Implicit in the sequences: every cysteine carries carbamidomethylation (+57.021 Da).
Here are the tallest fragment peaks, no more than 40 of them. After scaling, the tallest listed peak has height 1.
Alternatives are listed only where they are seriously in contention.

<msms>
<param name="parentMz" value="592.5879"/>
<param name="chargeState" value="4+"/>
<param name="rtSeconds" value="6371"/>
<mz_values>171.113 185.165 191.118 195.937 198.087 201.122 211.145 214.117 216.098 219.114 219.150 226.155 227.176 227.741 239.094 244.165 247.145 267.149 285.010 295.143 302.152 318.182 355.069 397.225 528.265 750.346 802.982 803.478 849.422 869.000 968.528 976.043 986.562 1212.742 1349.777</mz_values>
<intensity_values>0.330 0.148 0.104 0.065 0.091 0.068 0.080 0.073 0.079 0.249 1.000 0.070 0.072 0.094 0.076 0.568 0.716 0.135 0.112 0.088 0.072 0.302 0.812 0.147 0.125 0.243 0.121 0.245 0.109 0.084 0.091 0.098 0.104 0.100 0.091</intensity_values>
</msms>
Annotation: 244.165 (y2 +PK), 986.562 (y9), 1212.742 (y11 +LL), 1349.777 (y12 +H), 802.982 (y15²⁺ +GVV), 976.043 (y18²⁺ +NTM), 247.145 (b2 +VF), 318.182 (b3 +A), 226.155 (y2-H2O), 219.150 (a2), 171.113 (int AV), 191.118 (int FA-CO), 198.087 (int NT-H2O), 214.117 (int VN), 216.098 (int NT), 219.114 (int FA), 227.176 (int LL)
Peptide: VFAVNTMGVVHLLTAVRESVPK - fairly confident
Modified residues: none
Calculated mass: 2366.3144 Da
Backbone bonds with an ion: 8 of 21
Neutral mass: 2366.322 Da

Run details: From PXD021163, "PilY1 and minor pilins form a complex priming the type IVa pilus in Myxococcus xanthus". The sample was obtained from Myxococcus xanthus DK 1622. Conditions of this sample: strain: DK1622 derivative. For digestion, trypsin was used. What were the spectra measured on? Q Exactive.